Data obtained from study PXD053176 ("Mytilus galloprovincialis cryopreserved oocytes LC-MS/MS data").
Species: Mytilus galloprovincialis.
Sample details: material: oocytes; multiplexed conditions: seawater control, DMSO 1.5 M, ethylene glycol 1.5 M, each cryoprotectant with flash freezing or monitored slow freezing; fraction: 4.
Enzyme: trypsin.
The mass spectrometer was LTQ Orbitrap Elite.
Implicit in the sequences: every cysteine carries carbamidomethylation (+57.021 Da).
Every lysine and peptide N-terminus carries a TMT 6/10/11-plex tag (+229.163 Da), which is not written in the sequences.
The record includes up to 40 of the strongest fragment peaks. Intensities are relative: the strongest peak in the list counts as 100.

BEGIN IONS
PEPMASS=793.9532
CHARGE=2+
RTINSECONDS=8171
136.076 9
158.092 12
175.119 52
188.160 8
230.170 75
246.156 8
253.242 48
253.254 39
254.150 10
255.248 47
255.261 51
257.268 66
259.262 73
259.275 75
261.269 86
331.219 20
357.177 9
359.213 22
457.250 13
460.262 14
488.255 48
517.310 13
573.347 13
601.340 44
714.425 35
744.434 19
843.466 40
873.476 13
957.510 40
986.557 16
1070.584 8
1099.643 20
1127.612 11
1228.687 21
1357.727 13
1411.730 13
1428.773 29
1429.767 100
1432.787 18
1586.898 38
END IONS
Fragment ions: {"y1 +R": 175.12, "y2 +A": 246.16, "y5 +GTI": 517.31, "y7 +NL": 744.43, "y8 +E": 873.48, "y9 +I": 986.56, "y10 +I": 1099.64, "b1 +E": 359.21, "b2 +E": 488.26, "b3 +I": 601.34, "b4 +I": 714.43, "b5 +E": 843.47, "b6 +N": 957.51, "b7 +L": 1070.58, "b8 +G": 1127.61, "y1-17": 158.09, "a1": 331.22, "a2": 460.26, "a3": 573.35, "precursor": 1586.90, "internal IEN": 357.18, "tag ion": 230.17}
Shortlist:
* EEIIENLGTIAR	0.99
Modifications: only the fixed ones
Formula: C66[13C]4H120N17[15N]O23
Mass error: +2.5 ppm
Explained intensity: 44%
Source protein: Heat shock protein 75 kDa, mitochondrial (MGAL_10B063912, A0A8B6CAW2)
Species: Mytilus galloprovincialis
Stretches of unproven order: T9-I10